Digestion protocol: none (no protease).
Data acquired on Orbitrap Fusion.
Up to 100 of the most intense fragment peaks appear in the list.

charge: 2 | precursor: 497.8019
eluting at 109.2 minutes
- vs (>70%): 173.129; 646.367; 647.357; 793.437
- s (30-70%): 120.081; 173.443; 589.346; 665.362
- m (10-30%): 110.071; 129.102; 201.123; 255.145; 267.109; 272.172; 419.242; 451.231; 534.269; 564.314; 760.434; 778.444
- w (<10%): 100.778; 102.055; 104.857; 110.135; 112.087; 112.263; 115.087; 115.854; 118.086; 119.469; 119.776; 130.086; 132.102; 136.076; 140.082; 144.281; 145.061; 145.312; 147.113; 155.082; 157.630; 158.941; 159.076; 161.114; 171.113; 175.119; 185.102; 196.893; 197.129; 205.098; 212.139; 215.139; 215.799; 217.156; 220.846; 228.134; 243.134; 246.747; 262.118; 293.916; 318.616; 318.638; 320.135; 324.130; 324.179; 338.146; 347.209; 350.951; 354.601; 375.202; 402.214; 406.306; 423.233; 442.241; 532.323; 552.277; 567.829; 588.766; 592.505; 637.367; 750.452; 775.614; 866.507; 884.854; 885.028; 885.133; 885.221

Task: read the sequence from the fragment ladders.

The precursor m/z of 497.8019 at charge 2+ translates to a neutral mass of 993.589 Da.

b series read N-terminus first; origin at a proton (1.007):
b2 267.109: +266.102 = a gap that fits E + H (order open)
b3 338.146: +71.037 = A
b4 451.231: +113.085 = L/I
b5 564.314: +113.083 = L/I
b6 665.362: +101.048 = T
b7 778.444: +113.082 = L/I
MH+ - H2O - last b ion: 198.14 = a mass that would fit V + V

These singly charged ions give only part of the sequence: [gap 266.102]ALLTL[gap 198.14]. Each L may be isoleucine.

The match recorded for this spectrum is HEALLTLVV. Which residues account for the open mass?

266.102: HE, 266.102 by calculation
198.14: VV, 198.137 by calculation
Its calculated mass is 993.586 Da, and the precursor gives 993.589.

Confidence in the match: 99%
Annotation: [(647.357, "b6-H2O"), (665.362, "b6"), (451.231, "b4"), (564.314, "b5"), (760.434, "b7-H2O"), (110.071, "imm. H"), (778.444, "b7"), (267.109, "b2"), (338.146, "b3"), (750.452, "a7"), (217.156, "y2"), (324.179, "b6-H2O²⁺"), (423.233, "a4"), (637.367, "a6"), (118.086, "y1"), (320.135, "b3-H2O"), (102.055, "imm. E")]